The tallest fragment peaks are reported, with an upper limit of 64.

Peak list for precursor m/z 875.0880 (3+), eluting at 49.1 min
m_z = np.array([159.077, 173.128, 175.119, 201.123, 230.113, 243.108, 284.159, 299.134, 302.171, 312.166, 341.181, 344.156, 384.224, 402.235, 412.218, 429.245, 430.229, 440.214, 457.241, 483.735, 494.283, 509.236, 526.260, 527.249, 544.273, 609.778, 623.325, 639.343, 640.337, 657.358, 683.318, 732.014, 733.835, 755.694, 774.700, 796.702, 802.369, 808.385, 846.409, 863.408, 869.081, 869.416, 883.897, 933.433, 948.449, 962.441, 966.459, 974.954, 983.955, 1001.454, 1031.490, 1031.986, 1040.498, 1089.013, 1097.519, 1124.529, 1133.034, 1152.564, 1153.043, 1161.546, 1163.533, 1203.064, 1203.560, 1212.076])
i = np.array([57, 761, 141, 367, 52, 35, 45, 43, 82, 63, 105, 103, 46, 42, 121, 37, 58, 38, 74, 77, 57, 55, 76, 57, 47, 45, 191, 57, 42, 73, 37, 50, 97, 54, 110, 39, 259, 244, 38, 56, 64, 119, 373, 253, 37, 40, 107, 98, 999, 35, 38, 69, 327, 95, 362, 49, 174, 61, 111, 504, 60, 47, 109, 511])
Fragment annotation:
175.119: y1
494.283: y3
623.325: y4
312.166: y4++
966.459: y7
483.735: y7++
609.778: y9++
683.318: y10++
733.835: y11++
802.369: y12++
883.897: y13++
933.433: y14++
983.955: y15++
1040.498: y16++
1097.519: y17++
1133.034: y18++
1161.546: y19++
774.700: y19+++
1212.076: y20++
808.385: y20+++
201.123: b2
302.171: b3
430.229: b5
544.273: b6
657.358: b7
948.449: y7-H2O
974.954: y15-H2O++
1031.490: y16-H2O++
1031.986: y16-NH3++
1089.013: y17-NH3++
1124.529: y18-NH3++
1153.043: y19-NH3++
1203.064: y20-H2O++
1203.560: y20-NH3++
284.159: b3-H2O
341.181: b4-H2O
412.218: b5-H2O
526.260: b6-H2O
527.249: b6-NH3
639.343: b7-H2O
173.128: a2
402.235: a5
869.081: precursor-H2O+++
869.416: precursor-NH3+++
159.077: int. TG
230.113: int. TGA
243.108: int. GAN
344.156: int. TGAN
Proposed peptide: SLTGANITVYHTFHDEVDEYRR (0.99)
Mods: none
Mass error: -1.6 ppm
Protein: DNA-dependent metalloprotease SPRTN (SPRTN, Q9H040)
Protein positions: 143-164

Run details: The biological source of the sample is Homo sapiens. Fragmentation: HCD.